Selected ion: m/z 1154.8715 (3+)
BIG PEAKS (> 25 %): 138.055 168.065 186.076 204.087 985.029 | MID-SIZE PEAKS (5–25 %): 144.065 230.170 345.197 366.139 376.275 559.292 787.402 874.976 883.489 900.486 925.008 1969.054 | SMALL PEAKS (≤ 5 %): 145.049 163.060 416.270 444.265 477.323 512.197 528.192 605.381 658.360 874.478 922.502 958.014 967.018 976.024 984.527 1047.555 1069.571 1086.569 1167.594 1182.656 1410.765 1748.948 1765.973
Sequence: [TMT6plex]-DVDVELFNQTK[TMT6plex] with an N-glycan of about 1696 Da, composition not settled, taking the precursor as the M+1 isotope peak
ID confidence: 90%
Neutral mass: 3461.593 Da
Ion assignments:
138.055 → HexNAc fragment oxonium
144.065 → HexNAc fragment oxonium
168.065 → HexNAc-2H2O oxonium
186.076 → HexNAc-H2O oxonium
204.087 → HexNAc oxonium
230.170 → whole tag
345.197 → b1
366.139 → HexHexNAc oxonium
376.275 → y1
416.270 → a2
444.265 → b2
477.323 → y2
512.197 → HexHexNAcFuc oxonium
528.192 → Hex2HexNAc oxonium
559.292 → b3
605.381 → y3
658.360 → b4
787.402 → b5
883.489 → Y0^2
900.486 → b6
985.029 → Y1^2
1047.555 → b7
1086.569 → Y2^2
1167.594 → Y3^2
1765.973 → Y0
1969.054 → Y1

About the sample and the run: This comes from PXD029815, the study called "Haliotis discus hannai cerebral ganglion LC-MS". Source species: Haliotis discus hannai. Sample conditions: run type: fraction series; material: cerebral ganglion; time of day: 00:00 (group D) and 12:00 (group L) mixed in TMT set. The digestion used trypsin. MS/MS on LTQ FT, fragmentation by HCD.